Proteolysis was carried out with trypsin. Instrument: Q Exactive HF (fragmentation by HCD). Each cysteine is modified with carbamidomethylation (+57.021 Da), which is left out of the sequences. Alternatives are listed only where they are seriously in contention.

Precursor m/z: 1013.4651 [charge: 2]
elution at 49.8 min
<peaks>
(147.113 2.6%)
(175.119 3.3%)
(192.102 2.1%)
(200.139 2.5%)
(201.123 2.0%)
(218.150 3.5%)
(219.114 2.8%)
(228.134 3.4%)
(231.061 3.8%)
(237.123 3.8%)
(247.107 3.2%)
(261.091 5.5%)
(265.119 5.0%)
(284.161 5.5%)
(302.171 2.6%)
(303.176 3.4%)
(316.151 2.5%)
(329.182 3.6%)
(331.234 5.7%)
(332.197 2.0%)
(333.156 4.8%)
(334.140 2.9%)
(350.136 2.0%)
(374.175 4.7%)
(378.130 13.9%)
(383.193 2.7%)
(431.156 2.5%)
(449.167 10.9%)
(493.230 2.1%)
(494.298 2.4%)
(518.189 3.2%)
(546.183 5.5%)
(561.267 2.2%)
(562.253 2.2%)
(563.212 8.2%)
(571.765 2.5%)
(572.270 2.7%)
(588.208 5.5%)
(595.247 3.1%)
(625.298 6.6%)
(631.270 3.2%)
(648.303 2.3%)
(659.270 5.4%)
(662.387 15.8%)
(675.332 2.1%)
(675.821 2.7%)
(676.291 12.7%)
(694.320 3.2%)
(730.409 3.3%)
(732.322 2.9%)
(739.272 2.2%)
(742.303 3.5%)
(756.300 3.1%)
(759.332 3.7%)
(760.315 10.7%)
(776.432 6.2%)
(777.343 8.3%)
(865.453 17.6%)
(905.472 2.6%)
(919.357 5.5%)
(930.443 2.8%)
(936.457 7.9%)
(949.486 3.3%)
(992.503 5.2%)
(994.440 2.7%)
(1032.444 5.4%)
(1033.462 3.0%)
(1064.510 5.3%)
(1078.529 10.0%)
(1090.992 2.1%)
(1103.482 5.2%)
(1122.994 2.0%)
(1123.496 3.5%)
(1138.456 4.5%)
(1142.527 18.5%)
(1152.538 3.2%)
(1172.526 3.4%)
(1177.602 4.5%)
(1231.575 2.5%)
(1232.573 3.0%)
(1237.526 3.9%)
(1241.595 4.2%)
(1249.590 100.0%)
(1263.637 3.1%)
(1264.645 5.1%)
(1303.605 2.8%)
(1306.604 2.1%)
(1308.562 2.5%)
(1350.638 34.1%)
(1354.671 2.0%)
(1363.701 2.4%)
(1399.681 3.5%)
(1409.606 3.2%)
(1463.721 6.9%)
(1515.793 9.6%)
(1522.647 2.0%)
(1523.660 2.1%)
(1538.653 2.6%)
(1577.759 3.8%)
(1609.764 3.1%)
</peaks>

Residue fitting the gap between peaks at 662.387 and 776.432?
The residue mass of asparagine (N) is 114.043, which matches the gap of 114.045.

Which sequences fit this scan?
1. DDFANLTPCSENPAYLAK, 0.99

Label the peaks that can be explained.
{"147.113": "y1", "200.139": "y2-H2O", "201.123": "y2-NH3", "218.150": "y2", "219.114": "int. FA", "228.134": "int. NL", "231.061": "b2", "329.182": "int. NLT", "331.234": "y3", "333.156": "int. FAN", "334.140": "int. DFA", "350.136": "a3", "378.130": "b3", "431.156": "b4-H2O", "449.167": "b4", "494.298": "y4", "546.183": "b5-NH3", "563.212": "b5", "588.208": "int. PCSEN", "625.298": "y11++", "648.303": "a6", "659.270": "b6-NH3", "662.387": "y6", "675.821": "y12++", "676.291": "b6", "759.332": "b7-H2O", "760.315": "b7-NH3", "776.432": "y7", "777.343": "b7", "905.472": "y8", "992.503": "y9", "1152.538": "y10", "1231.575": "y11-H2O", "1232.573": "y11-NH3", "1249.590": "y11", "1350.638": "y12", "1463.721": "y13", "1577.759": "y14"}

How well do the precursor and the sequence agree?
The theoretical value, m/z 1013.4648, yields a relative error of +0.3 ppm.

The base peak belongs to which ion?
The m/z 1249.590 peak is y11, meaning the last 11 residues (PCSENPAYLAK), charge 1+.